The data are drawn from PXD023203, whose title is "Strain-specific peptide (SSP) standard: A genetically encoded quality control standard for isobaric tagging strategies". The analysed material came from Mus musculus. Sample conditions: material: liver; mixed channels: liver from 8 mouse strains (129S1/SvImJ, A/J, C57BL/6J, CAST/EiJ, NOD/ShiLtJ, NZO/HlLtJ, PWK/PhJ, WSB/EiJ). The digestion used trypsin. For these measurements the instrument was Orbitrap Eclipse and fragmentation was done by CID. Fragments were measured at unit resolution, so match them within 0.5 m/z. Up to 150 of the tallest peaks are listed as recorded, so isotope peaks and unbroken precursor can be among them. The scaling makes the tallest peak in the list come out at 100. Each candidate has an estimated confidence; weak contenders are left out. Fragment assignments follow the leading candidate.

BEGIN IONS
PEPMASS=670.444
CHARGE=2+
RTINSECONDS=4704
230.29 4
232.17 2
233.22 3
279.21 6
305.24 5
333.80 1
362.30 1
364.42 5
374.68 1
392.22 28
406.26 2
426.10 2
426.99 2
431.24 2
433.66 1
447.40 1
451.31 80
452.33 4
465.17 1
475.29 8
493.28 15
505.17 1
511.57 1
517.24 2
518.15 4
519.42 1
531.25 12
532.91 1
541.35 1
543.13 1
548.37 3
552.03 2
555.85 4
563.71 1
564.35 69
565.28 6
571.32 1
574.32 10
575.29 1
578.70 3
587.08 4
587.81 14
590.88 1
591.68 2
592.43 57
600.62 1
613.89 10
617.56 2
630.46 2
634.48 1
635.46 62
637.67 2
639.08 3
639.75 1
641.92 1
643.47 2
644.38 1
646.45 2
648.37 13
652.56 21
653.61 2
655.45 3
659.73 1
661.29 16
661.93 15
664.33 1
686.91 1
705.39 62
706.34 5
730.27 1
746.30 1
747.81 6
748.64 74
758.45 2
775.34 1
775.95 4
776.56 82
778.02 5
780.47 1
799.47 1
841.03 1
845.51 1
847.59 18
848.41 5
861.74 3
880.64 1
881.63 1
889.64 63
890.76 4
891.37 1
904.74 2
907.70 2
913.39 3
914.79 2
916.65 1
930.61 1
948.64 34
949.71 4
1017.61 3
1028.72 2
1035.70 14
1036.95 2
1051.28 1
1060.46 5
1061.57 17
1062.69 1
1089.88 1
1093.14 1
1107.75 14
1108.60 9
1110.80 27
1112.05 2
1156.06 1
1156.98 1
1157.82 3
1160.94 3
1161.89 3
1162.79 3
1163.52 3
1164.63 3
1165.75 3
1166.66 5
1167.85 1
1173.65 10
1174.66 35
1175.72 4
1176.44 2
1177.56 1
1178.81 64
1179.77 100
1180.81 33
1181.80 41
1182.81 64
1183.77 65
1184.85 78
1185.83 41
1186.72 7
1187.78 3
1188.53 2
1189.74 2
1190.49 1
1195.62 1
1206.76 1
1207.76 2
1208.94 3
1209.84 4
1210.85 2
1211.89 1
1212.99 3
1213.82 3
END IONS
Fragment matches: {"451.31": "y1 +K[TMTpro]", "635.46": "y3 +AL", "748.64": "y4 +L", "847.59": "y5 +V", "948.64": "y6 +T", "392.22": "b1 +[TMTpro]-S", "493.28": "b2 +T", "592.43": "b3 +V", "705.39": "b4 +L", "776.56": "b5 +A", "889.64": "b6 +L", "475.29": "b2-H2O", "574.32": "b3-H2O", "564.35": "y2 or a3", "661.29": "p-H2O²⁺", "452.33": "y1 13C", "575.29": "b3-H2O 13C", "706.34": "b4 13C", "848.41": "y5 13C", "890.76": "b6 13C", "949.71": "y6 13C"}
Candidate: [TMTpro]-STVLALK[TMTpro], probability 0.99
Mods: a TMTpro tag on the N-terminus and a TMTpro tag on K7 | Formula: C49[13C]14H112N10[15N]4O16 | Monoisotopic mass: 1338.8732 Da | Explained intensity: 43% | Observed mass: 1338.873 Da